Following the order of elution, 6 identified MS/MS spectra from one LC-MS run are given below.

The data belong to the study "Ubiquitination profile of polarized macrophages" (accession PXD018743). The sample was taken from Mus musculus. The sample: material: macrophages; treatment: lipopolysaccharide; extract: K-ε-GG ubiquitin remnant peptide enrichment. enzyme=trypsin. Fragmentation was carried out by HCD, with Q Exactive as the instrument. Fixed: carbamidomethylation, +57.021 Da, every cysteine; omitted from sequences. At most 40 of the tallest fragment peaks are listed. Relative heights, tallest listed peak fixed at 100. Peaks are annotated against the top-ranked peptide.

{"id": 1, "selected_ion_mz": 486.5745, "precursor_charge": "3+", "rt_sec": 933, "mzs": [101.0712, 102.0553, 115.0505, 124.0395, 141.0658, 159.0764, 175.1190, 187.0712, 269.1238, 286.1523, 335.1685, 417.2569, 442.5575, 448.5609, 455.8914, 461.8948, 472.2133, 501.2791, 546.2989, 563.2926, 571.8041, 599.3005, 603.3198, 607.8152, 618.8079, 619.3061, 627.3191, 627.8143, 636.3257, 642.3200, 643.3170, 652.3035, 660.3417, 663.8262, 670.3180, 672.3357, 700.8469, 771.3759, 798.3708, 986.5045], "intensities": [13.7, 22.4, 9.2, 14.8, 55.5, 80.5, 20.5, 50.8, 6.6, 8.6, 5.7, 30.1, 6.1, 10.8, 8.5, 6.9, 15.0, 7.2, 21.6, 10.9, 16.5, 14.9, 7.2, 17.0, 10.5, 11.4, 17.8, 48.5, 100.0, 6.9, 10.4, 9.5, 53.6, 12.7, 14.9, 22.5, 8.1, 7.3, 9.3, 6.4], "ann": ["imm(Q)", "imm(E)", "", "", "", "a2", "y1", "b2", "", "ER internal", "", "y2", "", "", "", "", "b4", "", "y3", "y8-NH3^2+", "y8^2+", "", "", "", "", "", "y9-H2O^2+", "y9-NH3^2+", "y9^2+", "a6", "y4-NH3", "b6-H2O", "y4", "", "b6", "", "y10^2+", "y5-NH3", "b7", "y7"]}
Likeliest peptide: GEERPTQNEK(gg)R
Certainty: confident, 99%
Also possible: n/a
Chemical formula: C57H96N22O23
Precursor mass error: -0.1 ppm
Intensity explained: 72%
Protein match: Heterogeneous nuclear ribonucleoprotein M (Hnrnpm, Q9D0E1)
Stretches of unproven order: P5-T6

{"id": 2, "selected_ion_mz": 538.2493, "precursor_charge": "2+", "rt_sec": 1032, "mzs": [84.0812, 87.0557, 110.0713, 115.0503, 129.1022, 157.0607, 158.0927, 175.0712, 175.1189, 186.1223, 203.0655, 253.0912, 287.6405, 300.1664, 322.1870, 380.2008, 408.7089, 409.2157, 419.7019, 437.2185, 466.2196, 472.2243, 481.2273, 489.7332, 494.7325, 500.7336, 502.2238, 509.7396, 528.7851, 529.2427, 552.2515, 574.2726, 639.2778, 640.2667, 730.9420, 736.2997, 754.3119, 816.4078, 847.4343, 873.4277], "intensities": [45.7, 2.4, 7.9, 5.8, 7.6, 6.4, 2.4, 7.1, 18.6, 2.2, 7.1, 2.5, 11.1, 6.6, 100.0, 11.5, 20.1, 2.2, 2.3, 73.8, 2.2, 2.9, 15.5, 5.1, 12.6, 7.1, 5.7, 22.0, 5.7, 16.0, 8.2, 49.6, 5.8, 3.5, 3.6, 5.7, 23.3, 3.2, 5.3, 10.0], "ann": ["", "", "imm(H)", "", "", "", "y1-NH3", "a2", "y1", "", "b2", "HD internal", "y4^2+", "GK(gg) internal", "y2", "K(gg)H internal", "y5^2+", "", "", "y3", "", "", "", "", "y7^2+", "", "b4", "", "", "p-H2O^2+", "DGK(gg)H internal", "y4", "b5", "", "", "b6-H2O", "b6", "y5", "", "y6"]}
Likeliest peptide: SDGK(gg)HDFR
Certainty: confident, 99%
Also possible: n/a
Chemical formula: C44H66N16O16
Precursor mass error: -0.2 ppm
Intensity explained: 73%
Protein match: Nitric oxide synthase, inducible (Nos2, P29477)
Stretches of unproven order: none

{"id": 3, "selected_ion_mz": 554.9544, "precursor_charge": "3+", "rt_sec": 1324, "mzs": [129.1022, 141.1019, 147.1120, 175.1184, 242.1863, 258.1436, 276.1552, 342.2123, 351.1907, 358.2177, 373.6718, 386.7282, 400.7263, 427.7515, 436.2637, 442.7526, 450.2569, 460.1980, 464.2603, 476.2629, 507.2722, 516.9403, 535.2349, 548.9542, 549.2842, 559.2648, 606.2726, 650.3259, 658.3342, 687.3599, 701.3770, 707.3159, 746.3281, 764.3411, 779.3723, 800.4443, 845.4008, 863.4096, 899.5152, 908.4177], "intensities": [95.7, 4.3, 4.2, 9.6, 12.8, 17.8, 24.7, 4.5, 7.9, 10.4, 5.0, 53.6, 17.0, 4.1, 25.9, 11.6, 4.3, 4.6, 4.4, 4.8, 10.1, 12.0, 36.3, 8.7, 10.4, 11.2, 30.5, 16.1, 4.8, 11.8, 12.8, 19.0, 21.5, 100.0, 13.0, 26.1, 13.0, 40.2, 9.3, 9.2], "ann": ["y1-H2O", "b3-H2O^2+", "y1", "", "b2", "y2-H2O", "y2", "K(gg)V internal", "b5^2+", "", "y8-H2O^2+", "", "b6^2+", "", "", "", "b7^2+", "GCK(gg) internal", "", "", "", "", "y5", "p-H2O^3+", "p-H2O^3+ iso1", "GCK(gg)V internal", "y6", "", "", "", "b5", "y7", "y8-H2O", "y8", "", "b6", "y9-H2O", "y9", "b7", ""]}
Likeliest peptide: LKGCK(gg)VVGTAGSDEK
Certainty: confident, 99%
Also possible: n/a
Chemical formula: C68H119N21O25S
Precursor mass error: +0.4 ppm
Intensity explained: 73%
Protein match: Prostaglandin reductase 1 (Ptgr1, Q91YR9)
Stretches of unproven order: L1-K2, G3-K5, G11-D13

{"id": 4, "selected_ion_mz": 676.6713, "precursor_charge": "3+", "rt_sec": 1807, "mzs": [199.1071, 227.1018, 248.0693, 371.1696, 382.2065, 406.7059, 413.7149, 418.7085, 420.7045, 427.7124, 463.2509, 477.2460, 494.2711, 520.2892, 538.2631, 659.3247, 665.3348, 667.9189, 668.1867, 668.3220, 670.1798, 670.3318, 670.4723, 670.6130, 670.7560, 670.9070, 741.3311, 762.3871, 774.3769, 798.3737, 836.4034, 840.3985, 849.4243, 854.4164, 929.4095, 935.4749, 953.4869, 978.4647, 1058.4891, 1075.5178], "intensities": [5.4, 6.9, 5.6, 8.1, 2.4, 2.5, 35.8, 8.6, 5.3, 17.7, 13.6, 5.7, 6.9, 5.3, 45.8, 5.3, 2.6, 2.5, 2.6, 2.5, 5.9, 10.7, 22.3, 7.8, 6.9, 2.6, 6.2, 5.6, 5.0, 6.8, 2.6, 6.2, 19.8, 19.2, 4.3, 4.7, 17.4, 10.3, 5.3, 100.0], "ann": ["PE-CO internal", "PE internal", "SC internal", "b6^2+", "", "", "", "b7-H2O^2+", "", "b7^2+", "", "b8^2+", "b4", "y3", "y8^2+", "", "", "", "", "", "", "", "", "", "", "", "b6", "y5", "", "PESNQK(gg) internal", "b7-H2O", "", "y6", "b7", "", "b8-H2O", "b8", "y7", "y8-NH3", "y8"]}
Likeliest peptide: HKEVSCLVPESNQK(gg)MK
Certainty: confident, 98%
Also possible: n/a
Chemical formula: C84H142N26O28S2
Precursor mass error: -0.4 ppm
Intensity explained: 68%
Protein match: S-adenosylmethionine-dependent nucleotide dehydratase RSAD2 (Rsad2, Q8CBB9)
Stretches of unproven order: H1-V4, S5-C6, N12-Q13, K14-K16

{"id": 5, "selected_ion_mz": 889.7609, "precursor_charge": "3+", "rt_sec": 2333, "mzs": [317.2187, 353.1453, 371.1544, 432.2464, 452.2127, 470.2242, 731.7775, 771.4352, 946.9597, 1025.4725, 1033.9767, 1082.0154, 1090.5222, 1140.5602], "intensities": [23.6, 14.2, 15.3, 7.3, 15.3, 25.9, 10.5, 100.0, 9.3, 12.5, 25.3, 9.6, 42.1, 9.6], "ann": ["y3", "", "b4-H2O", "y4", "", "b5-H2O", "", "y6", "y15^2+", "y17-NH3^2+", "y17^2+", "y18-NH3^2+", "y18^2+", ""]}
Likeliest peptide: EASTVLSSTKNEEENNYPK(gg)DGIK
Certainty: probable, 90%
Also possible: n/a
Chemical formula: C111H179N31O45
Precursor mass error: -2.3 ppm
Intensity explained: 85%
Protein match: Myeloid cell nuclear differentiation antigen-like protein (Mndal, D0QMC3)
Stretches of unproven order: E1-V5, T9-Y17, P18-K19, G21-K23

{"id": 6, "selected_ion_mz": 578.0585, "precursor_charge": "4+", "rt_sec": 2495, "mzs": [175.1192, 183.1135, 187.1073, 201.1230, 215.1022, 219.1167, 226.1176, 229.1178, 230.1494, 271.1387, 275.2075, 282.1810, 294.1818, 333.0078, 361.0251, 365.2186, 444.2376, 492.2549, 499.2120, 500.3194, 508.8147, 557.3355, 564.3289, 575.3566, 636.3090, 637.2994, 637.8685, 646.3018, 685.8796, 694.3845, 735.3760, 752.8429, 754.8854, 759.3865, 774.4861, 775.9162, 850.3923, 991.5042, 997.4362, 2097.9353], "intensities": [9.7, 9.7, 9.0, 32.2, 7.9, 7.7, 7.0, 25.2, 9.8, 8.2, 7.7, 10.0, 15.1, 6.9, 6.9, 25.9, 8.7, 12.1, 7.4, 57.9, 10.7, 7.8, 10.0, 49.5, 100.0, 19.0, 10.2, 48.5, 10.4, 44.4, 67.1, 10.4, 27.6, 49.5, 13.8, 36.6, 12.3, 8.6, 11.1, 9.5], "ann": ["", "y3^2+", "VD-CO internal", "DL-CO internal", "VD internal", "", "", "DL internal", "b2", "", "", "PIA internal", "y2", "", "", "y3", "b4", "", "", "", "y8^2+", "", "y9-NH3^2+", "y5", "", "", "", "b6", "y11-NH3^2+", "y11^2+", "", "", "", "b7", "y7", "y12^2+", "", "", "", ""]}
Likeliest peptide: TKVDSDLYNEQK(gg)AKPIAFK
Certainty: probable, 95%
Also possible: n/a
Chemical formula: C103H165N27O33
Precursor mass error: -0.6 ppm
Intensity explained: 51%
Protein match: Interferon gamma inducible protein 47 (Ifi47, Q99M59)
Stretches of unproven order: T1-K2, V3-D4, S5-D6, N9-Q11, A13-K14, P15-I16, F18-K19